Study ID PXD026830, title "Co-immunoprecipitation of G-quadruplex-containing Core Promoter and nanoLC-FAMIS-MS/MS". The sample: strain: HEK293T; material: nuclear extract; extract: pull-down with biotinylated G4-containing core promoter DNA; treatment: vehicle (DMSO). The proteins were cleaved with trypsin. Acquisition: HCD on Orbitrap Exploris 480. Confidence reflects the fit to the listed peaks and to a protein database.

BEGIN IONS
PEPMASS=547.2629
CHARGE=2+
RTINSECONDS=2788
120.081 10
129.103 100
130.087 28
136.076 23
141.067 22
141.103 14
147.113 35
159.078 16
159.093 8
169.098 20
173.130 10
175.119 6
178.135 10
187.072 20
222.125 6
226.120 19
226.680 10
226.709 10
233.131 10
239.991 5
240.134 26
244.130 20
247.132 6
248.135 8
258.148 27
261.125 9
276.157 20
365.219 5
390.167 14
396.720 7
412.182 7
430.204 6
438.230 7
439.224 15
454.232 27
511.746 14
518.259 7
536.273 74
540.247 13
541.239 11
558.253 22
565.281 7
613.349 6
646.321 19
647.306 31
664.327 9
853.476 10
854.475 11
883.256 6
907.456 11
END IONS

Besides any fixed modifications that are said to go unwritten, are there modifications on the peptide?
Nope.

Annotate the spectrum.
y(1) +K at 147.113 | y(2) +E at 276.157 | y(3) +Y at 439.224 | y(4) +P at 536.273 | y(5) +Q at 664.327 | y(6)++ +K at 396.720 | y(7) +D at 907.456 | y(7)++ at 454.232 | y(8)++ +D at 511.746 | b(2) +AD at 187.072 | b(5) +DKQ at 558.253 | y(1)-H2O at 129.103 | y(1)-NH3 at 130.087 | y(2)-H2O at 258.148 | y(4)-H2O at 518.259 | y(5)-H2O at 646.321 | y(5)-NH3 at 647.306 | b(4)-H2O at 412.182 | b(5)-H2O at 540.247 | a(2) at 159.078 | internal-QP at 226.120 | internal-PY-CO at 233.131 | internal-DK at 244.130 | internal-PY at 261.125 | internal-PYE at 390.167 | imm Y at 136.076

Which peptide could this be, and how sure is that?
ADDKQPYEK
Reliability: 99%
Alternative assignments: none

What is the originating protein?
High mobility group protein B1 (HMGB1, P09429), residues 138 to 146.